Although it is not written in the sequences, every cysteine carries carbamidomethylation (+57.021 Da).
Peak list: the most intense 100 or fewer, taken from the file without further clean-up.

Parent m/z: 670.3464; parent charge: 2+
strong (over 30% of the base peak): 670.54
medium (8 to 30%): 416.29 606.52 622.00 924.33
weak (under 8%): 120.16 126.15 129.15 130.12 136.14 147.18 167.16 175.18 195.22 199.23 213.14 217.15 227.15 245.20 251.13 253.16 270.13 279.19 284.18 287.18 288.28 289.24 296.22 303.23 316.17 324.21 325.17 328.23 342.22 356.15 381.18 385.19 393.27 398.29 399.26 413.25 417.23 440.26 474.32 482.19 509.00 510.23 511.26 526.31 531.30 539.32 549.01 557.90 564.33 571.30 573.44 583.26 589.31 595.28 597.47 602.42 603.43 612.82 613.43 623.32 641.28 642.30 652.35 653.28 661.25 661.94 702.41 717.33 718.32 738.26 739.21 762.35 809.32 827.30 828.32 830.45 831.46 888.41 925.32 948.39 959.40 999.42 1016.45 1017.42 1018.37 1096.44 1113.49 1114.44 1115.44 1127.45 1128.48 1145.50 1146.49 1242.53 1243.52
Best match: PPEGELDADLRK 99%
Chemical formula: C57H94N16O21
Theoretical neutral mass: 1338.6779 Da
Precursor mass error: +0.2 ppm
Cleavages seen: 11 of 11
Source protein: Titin (TTN, Q8WZ42)
Neutral mass: 1338.678 Da
Peptide ends: one end was not made by the enzyme
Order not shown by the fragments: none
Interpreted peaks:
147.18  y1
167.16  a2
303.23  y2
324.21  b3
381.18  b4
398.29  y3-H2O
399.26  y3-NH3
416.29  y3
417.23  y3 isotope
482.19  a5
510.23  b5
511.26  b5 isotope
531.30  y4
595.28  a6
597.47  b11^2+
602.42  y5
603.43  y5 isotope
622.00  y11^2+
623.32  b6
661.25  p-H2O^2+
717.33  y6
718.32  y6 isotope
738.26  b7
739.21  b7 isotope
809.32  b8
830.45  y7
831.46  y7 isotope
924.33  b9
925.32  b9 isotope
959.40  y8
999.42  y9-NH3
1016.45  y9
1017.42  y9 isotope
1127.45  y10-H2O
1145.50  y10
1146.49  y10 isotope
1242.53  y11
1243.52  y11 isotope

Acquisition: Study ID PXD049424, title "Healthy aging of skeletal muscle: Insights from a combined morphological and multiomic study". Organism(s): Homo sapiens. Experimental condition: material: skeletal muscle biopsy; clinical group: healthy (no neuromuscular disorder); extract: whole tissue protein lysate, tryptic digest. Proteolysis was carried out with trypsin. Data were collected with HCD fragmentation on Orbitrap Fusion Lumos. Fragment tolerance: 0.5 m/z.